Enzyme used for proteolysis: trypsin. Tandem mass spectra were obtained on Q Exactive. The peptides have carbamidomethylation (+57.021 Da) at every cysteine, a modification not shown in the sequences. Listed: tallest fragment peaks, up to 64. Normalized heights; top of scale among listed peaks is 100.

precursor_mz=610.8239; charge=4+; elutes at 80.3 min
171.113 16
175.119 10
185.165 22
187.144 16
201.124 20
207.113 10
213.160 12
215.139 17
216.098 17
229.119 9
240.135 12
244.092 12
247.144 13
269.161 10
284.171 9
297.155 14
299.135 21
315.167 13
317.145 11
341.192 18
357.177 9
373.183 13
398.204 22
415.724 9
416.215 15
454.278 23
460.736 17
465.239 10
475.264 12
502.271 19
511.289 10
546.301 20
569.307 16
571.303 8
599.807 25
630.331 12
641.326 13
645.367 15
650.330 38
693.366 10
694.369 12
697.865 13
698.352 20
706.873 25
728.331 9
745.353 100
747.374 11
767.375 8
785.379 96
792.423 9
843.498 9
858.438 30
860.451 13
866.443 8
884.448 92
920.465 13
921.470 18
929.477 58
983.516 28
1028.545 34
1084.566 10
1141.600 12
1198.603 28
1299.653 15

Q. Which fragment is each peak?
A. 284.171: y2, 341.192: y3, 454.278: y4, 569.307: y5, 698.352: y6, 785.379: y7, 884.448: y8, 983.516: y9, 1084.566: y10, 1141.600: y11, 571.303: y11(2+), 1198.603: y12, 599.807: y12(2+), 1299.653: y13, 650.330: y13(2+), 706.873: y14(2+), 502.271: b4, 630.331: b5, 745.353: b6, 373.183: b6(2+), 858.438: b7, 929.477: b8, 465.239: b8(2+), 1028.545: b9, 767.375: y7-H2O, 866.443: y8-H2O, 641.326: y13-H2O(2+), 697.865: y14-H2O(2+), 240.135: b2-H2O, 728.331: b6-NH3, 171.113: internal AV, 185.165: internal VL-CO, 187.144: internal LT-CO, 201.124: internal TV, 213.160: internal VL, 215.139: internal LT, 216.098: internal TGG, 229.119: internal DI, 244.092: internal QD, 315.167: internal GGTV, 317.145: internal TGGT, 357.177: internal LQD

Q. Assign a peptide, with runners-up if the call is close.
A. KEMLQDIAVLTGGTVVSEDLGHK
Confidence in the match: almost certain, 99%

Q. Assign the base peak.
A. You are looking at b6 at m/z 745.353, which corresponds to the first 6 residues (KEMLQD), charge 1+.